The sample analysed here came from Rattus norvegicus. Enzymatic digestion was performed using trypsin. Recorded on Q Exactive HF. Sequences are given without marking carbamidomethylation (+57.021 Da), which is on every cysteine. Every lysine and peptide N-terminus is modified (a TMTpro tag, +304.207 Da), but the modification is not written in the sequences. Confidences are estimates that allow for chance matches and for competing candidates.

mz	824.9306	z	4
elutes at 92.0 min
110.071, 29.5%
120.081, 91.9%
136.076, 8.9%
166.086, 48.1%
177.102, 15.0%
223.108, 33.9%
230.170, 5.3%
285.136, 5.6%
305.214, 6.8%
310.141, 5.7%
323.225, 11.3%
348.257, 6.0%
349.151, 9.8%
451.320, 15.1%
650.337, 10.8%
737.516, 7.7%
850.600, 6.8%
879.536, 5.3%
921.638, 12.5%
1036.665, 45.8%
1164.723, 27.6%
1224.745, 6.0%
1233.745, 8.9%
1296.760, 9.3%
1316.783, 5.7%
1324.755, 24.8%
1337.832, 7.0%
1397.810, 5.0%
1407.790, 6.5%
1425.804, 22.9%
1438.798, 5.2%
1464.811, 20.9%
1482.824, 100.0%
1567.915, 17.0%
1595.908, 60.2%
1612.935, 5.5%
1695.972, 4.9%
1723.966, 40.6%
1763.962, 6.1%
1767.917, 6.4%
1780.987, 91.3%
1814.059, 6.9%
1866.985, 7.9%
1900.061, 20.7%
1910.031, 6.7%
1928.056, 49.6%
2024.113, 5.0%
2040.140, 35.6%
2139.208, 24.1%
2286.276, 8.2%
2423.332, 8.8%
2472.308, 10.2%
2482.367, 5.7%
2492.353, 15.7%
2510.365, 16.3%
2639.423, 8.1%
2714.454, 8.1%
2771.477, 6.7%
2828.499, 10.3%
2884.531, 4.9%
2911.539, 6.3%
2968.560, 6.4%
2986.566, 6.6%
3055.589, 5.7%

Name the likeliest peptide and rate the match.
KLADQCTGLQGFLVFHSFGGGTGSGF, 99%

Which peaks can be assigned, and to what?
166.086 (y1), 223.108 (y2), 310.141 (y3), 737.516 (b1), 850.600 (b2), 921.638 (b3), 1036.665 (b4), 1164.723 (b5), 1324.755 (b6), 1425.804 (b7), 1482.824 (b8), 1595.908 (b9), 1723.966 (b10), 1780.987 (b11), 1928.056 (b12), 349.151 (y4-H2O), 1407.790 (b7-H2O), 1464.811 (b8-H2O), 1763.962 (b11-NH3), 1910.031 (b12-H2O), 2024.113 (b13-NH3), 1296.760 (a6), 1397.810 (a7), 1567.915 (a9), 1695.972 (a10), 1900.061 (a12), 285.136 (int(FH)), 110.071 (imm. H), 120.081 (imm. F), 305.214 (intact tag)

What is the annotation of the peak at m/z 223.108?
The peak at m/z 223.108 comes from y2, that is, the last 2 residues (GF), charge 1+.